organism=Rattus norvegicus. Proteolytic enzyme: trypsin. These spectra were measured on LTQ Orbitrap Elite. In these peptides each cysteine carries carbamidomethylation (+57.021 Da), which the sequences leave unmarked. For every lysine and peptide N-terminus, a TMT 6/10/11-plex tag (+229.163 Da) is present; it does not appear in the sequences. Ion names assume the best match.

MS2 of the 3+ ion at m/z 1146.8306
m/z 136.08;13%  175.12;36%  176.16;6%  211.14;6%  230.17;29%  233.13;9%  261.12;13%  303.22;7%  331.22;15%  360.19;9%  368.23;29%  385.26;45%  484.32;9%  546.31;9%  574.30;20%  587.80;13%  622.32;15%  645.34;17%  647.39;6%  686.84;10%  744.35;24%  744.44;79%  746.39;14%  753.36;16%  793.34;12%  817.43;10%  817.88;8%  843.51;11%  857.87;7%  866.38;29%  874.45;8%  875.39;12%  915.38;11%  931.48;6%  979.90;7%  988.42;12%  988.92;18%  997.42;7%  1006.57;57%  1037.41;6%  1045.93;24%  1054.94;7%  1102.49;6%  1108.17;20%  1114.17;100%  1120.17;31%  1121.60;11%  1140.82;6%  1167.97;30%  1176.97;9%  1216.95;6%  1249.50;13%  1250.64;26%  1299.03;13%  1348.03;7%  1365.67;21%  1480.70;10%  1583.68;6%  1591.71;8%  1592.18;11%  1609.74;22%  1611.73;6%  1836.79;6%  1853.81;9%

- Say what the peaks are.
  175.12 -> y1 +R | 385.26 -> y3 +PL | 484.32 -> y4 +V | 647.39 -> y5 +Y | 744.44 -> y6 +P | 843.51 -> y7 +V | 1006.57 -> y8 +Y | 1121.60 -> y9 +D | 1250.64 -> y10 +E | 1365.67 -> y11 +D | 1480.70 -> y12 +D | 1609.74 -> y13 +E | 1853.81 -> y15 +ED | 331.22 -> b1 +T | 574.30 -> b3 +NE | 645.34 -> b4 +A | 746.39 -> b5 +T | 817.43 -> b6 +A | 874.45 -> b7 +G | 587.80 -> b10 2+ +GSR | 793.34 -> b13 2+ +S[+79.9663]ED | 857.87 -> b14 2+ +E | 915.38 -> b15 2+ +D | 979.90 -> b16 2+ +E | 1037.41 -> b17 2+ +D | 1216.95 -> b20 2+ +DED | 1348.03 -> b22 2+ +YV | 368.23 -> y3-NH3 | 1591.71 -> y13-H2O | 1836.79 -> y15-NH3 | 622.32 -> b11-H3PO4 2+ | 686.84 -> b12-H3PO4 2+ | 744.35 -> b13-H3PO4 2+ | 866.38 -> b15-H3PO4 2+ | 988.42 -> b17-H3PO4 2+ | 1045.93 -> b18-H3PO4 2+ | 1167.97 -> b20-H3PO4 2+ | 1249.50 -> b21-H3PO4 2+ | 1299.03 -> b22-H3PO4 2+ | 1583.68 -> b27-H3PO4 2+ | 303.22 -> a1 | 546.31 -> a3 | 1114.17 -> parent-H3PO4 3+ | 1140.82 -> parent-H2O 3+ | 211.14 -> int PL | 233.13 -> int PY-CO | 261.12 -> int PY | 360.19 -> int YVP | 136.08 -> Imm-Y | 230.17 -> whole tag | 988.92 -> b17-H3PO4 2+ M+1

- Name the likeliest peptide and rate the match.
  TNEATAGGSRS[+79.9663]EDEDEDDEDYVPYVPLR, 95%; or TNEATAGGS[+79.9663]RSEDEDEDDEDYVPYVPLR, 5%
The peaks do not settle the modification site.

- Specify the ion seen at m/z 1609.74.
  m/z 1609.74 is due to y13, that is, the last 13 residues (EDDEDYVPYVPLR), charge 1+.

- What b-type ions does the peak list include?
  b1, b3, b4, b5, b6, b7, b10, b13, b14, b15, b16, b17, b20 and b22.

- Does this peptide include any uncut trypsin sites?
  1, after R10.